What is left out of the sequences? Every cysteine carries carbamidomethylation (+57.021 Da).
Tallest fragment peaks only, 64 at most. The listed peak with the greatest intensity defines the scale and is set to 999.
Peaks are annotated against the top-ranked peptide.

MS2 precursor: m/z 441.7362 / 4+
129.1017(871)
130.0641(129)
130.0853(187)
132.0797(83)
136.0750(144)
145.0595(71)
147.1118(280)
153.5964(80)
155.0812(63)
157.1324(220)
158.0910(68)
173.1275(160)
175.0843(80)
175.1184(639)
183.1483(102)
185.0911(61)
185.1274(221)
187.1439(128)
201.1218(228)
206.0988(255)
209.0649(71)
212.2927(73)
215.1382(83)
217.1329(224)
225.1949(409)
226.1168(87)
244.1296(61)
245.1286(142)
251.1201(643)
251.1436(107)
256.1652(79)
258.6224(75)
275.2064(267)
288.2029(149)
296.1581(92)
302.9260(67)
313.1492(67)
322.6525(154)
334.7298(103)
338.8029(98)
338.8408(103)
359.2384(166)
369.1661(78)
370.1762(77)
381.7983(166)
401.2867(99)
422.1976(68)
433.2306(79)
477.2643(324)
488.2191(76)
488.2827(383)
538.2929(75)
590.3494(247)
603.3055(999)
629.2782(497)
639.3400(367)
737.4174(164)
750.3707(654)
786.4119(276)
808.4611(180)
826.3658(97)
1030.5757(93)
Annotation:
y1 +K 147.1118
y2 +K 275.2064
y4 +SD 477.2643
y5 +L 590.3494
y6 +F 737.4174
y7 +A 808.4611
b2 +SG 145.0595
b5 2+ +KDQ 258.6224
b6 2+ +Q 322.6525
b8 2+ +QA 422.1976
y1-H2O 129.1017
y1-NH3 130.0853
y9-NH3 2+ 488.2827
b4-H2O 370.1762
b8-NH3 826.3658
int ALA 256.1652
Ranked matches: {"SGKDQQQALAFLSDKK": "firm"}
PTMs: none; Chemical formula: C76H126N22O26; Monoisotopic mass: 1762.9214 Da; Mass error: -3.2 ppm; Matched intensity: 28%; Cleavages seen: 10 of 15; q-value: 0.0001; Species: Nitrospira moscoviensis; Measured neutral mass: 1762.916 Da; Order not fixed by the main ion series: S1-G2, K3-Q5, Q7-A8, S13-D14

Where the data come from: The origin of the sample is Nitrospira moscoviensis. Experimental condition: run type: fraction series; strain: M-1; genome: NZ_CP011801.1; material: cells; medium: NOB mineral salts medium with nitrite; setting: membrane bioreactor, steady state; extract: soluble protein fraction, high pH reversed-phase fractionated; fraction: high pH fraction 4. The proteins underwent trypsin digestion. The peptides were measured on Q Exactive.